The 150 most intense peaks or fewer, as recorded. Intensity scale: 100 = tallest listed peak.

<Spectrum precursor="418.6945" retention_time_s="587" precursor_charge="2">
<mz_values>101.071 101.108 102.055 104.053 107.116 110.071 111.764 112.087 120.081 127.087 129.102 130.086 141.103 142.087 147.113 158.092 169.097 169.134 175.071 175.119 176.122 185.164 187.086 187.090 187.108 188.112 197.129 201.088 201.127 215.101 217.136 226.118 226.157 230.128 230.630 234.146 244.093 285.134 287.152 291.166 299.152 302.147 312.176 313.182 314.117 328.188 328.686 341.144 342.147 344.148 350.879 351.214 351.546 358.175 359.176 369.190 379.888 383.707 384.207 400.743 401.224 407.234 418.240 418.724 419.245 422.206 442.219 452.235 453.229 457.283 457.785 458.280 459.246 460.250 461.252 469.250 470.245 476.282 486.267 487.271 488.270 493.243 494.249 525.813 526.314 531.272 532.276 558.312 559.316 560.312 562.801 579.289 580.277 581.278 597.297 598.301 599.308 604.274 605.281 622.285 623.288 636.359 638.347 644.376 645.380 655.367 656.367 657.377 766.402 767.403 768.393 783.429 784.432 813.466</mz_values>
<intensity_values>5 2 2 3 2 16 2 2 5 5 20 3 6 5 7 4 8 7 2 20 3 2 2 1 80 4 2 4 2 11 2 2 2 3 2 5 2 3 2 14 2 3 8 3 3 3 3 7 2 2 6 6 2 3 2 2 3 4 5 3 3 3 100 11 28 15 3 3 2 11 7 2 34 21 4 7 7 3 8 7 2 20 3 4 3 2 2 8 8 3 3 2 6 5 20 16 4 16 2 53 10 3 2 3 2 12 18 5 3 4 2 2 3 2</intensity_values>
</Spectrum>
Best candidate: DVEAMGSK
Match confidence: confident
Not ruled out: n/a
Chemical formula: C33H57N9O14S | Monoisotopic mass: 835.3746 Da | Error: -0.1 ppm | Matched intensity: 31% | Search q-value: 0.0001 | From protein: Entericidin EcnAB (Amuc_0579, B2UPD9) | Protein positions: 28-35 | Taxon: Akkermansia muciniphila | Residues the ladder does not order: D1-V2
Marked peaks: 101.11 [imm K]; 102.06 [imm E]; 104.05 [imm M]; 129.10 [y1-H2O]; 130.09 [y1-NH3]; 147.11 [y1]; 187.11 [a2]; 188.11 [a2 iso1]; 215.10 [b2]; 234.15 [y2]; 291.17 [y3]; 344.15 [b3]; 422.21 [y4]; 493.24 [y5]; 494.25 [y5 iso1]; 604.27 [y6-H2O]; 605.28 [y6-H2O iso1]; 622.29 [y6]; 623.29 [y6 iso1]
Probably co-isolated: KPAGDQPVFHR/3 at m/z 417.89, with 175.12 [y1]; 226.16 [b2]; 312.18 [y2]; 459.25 [y3]; 558.31 [y4]; 597.30 [b6]; 655.37 [y5]; 783.43 [y6]

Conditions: Origin (species): Akkermansia muciniphila ATCC BAA-835. Sample details: strain: MucT (ATCC BAA-835); material: cells; medium: basal medium; treatment: vehicle control; time: 21 h. The digest was prepared with trypsin. Acquired on Orbitrap Exploris 480 with HCD.